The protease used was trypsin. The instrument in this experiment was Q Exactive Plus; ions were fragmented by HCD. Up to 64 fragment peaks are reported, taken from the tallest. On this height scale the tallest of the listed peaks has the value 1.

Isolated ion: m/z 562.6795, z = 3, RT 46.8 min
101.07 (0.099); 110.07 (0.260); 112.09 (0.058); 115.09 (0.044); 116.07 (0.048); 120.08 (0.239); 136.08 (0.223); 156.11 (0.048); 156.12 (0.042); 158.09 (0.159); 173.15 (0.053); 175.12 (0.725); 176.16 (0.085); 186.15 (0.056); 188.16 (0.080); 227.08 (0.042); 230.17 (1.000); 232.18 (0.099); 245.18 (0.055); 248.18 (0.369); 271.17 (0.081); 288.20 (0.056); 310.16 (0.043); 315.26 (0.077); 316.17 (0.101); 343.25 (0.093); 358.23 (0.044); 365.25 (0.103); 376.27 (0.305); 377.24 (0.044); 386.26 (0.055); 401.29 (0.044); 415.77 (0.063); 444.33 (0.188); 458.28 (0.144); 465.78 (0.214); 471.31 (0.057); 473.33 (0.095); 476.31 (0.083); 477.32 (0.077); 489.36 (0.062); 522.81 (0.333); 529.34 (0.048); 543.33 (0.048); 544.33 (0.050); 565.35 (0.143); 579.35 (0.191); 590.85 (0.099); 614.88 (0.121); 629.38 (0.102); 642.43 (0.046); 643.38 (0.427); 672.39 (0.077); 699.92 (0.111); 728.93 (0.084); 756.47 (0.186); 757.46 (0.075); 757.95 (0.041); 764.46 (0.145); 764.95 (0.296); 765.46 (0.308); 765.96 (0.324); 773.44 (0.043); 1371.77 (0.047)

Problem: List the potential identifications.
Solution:
  (+229.16)-LDK(+229.16)DNLQILR	high, 99%

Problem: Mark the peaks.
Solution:
* 101.07 = imm Q
* 112.09 = imm R-NH3
* 158.09 = y1-NH3
* 175.12 = y1
* 230.17 = cleaved tag
* 271.17 = y2-NH3
* 288.20 = y2
* 315.26 = a1
* 343.25 = b1
* 401.29 = y3
* 458.28 = b2
* 465.78 = b4^2
* 522.81 = b5^2
* 529.34 = y4
* 579.35 = b6^2
* 614.88 = y8^2
* 642.43 = y5
* 643.38 = b7^2
* 672.39 = y9^2
* 699.92 = b8^2
* 756.47 = y6

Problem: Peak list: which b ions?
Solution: b1, b2, b4, b5, b6, b7 and b8.

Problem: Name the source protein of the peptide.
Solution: N-alpha-acetyltransferase 16, NatA auxiliary subunit (Naa16, Q9DBB4), residues 109 to 118.